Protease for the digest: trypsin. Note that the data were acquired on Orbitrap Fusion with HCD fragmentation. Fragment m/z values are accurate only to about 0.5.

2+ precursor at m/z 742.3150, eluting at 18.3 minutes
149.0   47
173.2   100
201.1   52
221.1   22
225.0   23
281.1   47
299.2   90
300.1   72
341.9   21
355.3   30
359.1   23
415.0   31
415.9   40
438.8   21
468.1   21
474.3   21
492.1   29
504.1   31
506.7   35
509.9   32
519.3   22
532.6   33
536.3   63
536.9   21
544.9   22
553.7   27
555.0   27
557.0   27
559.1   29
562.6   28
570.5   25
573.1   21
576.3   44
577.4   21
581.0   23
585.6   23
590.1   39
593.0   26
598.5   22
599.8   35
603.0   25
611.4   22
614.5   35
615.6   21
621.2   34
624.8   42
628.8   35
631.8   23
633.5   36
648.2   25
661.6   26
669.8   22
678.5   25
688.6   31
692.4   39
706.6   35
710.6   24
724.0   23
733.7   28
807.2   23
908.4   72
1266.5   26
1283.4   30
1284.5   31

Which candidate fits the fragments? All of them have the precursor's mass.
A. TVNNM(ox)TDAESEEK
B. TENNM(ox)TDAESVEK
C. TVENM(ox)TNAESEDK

A, namely TVNNM(ox)TDAESEEK.

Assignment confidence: confident, 99%
Marked peaks: {"a2": 173.2, "b2": 201.1, "y4-H2O": 474.3, "y4": 492.1, "b5-NH3": 559.1, "b5": 576.3, "b5 13C": 577.4, "y5": 621.2, "y6": 692.4, "y7": 807.2, "y8": 908.4, "y11-NH3": 1266.5, "y11": 1283.4}